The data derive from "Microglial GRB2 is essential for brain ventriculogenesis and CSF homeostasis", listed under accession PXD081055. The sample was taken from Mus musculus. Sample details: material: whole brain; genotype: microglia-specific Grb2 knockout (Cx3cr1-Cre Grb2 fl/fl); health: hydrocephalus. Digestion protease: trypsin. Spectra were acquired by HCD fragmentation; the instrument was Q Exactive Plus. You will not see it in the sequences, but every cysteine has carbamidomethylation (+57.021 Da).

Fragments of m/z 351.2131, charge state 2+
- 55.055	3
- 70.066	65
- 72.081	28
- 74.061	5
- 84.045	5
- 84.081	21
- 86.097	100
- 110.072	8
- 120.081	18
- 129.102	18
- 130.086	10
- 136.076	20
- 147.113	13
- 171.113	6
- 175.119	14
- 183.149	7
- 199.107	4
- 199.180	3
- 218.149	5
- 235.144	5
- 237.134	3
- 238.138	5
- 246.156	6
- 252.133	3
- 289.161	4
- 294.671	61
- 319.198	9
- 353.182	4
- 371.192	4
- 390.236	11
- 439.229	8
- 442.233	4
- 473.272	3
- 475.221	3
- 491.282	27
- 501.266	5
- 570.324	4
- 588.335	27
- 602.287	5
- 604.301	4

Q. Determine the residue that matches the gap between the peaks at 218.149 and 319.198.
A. Taking the difference yields 101.049, in agreement with threonine (T), residue mass 101.048.

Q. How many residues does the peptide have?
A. Number of residues: 7.

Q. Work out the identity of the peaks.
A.
immonium P: 70.066
immonium T: 74.061
immonium K-17: 84.081
immonium L/I: 86.097
y1-18: 129.102
y1-17: 130.086
y1: 147.113
PT-28 internal: 171.113
a2: 183.149
PT internal: 199.107
y2: 218.149
y6^2+: 294.671
y3: 319.198
PTAT internal: 371.192
y4: 390.236
y5-18: 473.272
y5: 491.282
y6-18: 570.324
y6: 588.335

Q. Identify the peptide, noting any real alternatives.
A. LPTATAK, very high, 99%

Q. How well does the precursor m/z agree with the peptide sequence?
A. We calculate m/z 351.2132, so the error is -0.4 ppm.

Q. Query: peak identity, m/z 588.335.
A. Identity of m/z 588.335: y6 - the last 6 residues (PTATAK), charge 1+.

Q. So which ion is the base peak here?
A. The m/z 86.097 peak is immonium L/I, meaning the immonium ion of leucine or isoleucine.